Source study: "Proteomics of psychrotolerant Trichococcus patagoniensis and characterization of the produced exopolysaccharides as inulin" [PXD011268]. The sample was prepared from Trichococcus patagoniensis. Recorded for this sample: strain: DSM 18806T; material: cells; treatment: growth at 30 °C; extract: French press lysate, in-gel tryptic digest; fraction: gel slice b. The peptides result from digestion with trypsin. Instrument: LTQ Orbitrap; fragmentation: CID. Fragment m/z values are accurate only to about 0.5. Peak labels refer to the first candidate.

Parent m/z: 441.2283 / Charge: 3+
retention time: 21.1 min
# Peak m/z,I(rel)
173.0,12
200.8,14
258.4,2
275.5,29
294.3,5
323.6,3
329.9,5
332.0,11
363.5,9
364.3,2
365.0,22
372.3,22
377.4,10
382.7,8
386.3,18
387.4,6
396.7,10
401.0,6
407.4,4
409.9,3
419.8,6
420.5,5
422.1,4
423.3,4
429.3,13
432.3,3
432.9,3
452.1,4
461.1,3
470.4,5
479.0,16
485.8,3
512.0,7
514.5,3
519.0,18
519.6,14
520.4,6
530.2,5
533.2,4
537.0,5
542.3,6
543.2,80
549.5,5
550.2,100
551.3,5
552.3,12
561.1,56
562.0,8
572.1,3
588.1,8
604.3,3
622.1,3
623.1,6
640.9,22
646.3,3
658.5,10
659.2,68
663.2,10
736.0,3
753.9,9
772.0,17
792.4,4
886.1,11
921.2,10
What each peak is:
- 365.0: y3 +AM[+15.9949]K
- 550.2: y5 +NA
- 275.5: y5^2
- 663.2: y6 +I
- 332.0: y6^2
- 792.4: y7 +E
- 396.7: y7^2
- 921.2: y8 +E
- 461.1: y8^2
- 561.1: y10^2 +TV
- 200.8: b2 +TV
- 401.0: b4 +TV
- 530.2: b5 +E
- 659.2: b6 +E
- 886.1: b8 +IN
- 479.0: b9^2 +A
- 377.4: b7-H2O^2
- 173.0: a2
- 551.3: y5+i
Match: TVTVEEINAAM[+15.9949]K (high)
Modified residues: oxidation on M11
Chemical formula: C55H96N14O21S
Calculated monoisotopic mass: 1320.6595 Da
Error: +2.7 ppm
Explained intensity: 51%
Bond coverage: 7 of 11